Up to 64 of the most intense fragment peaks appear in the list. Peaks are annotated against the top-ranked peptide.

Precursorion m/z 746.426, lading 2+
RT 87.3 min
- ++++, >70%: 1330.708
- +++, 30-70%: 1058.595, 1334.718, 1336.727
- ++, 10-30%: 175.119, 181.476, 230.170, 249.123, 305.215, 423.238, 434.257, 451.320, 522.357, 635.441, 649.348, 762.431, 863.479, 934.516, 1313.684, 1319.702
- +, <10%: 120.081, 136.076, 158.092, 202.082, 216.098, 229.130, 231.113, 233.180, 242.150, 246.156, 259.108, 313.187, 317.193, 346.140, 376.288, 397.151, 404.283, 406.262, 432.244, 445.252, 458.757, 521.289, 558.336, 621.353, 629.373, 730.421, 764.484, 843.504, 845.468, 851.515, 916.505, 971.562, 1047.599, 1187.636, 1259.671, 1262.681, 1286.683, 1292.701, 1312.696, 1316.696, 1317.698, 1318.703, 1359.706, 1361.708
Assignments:
| m/z | ion |
|---|---|
| 175.119 | y1 |
| 246.156 | y2 |
| 317.193 | y3 |
| 445.252 | y4 |
| 558.336 | y5 |
| 629.373 | y6 |
| 730.421 | y7 |
| 843.504 | y8 |
| 971.562 | y9 |
| 1058.595 | y10 |
| 434.257 | b1 |
| 521.289 | b2 |
| 649.348 | b3 |
| 762.431 | b4 |
| 863.479 | b5 |
| 934.516 | b6 |
| 1047.599 | b7 |
| 158.092 | y1-NH3 |
| 229.130 | y2-NH3 |
| 845.468 | b5-H2O |
| 916.505 | b6-H2O |
| 406.262 | a1 |
| 621.353 | a3 |
| 313.187 | int. ALQ |
| 305.215 | whole tag |
Best hit: (+304.21)-ESQLTALQAAR (near certain, 99%)
Formula: C57[13C]7H111N17[15N]2O21 | Calculated monoisotopic mass: 1490.8377 Da | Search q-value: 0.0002 | Measured neutral mass: 1490.837 Da | Stretches of unproven order: none

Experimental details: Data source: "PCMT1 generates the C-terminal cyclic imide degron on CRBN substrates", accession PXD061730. The study covers Homo sapiens and Mus musculus. The sample: run type: fraction series; material: hippocampus; tmt channels: wild type and Crbn knockout mice (4 each); fraction: 4. The proteins underwent trypsin digestion. Tandem mass spectra were obtained on Orbitrap Eclipse by means of HCD fragmentation.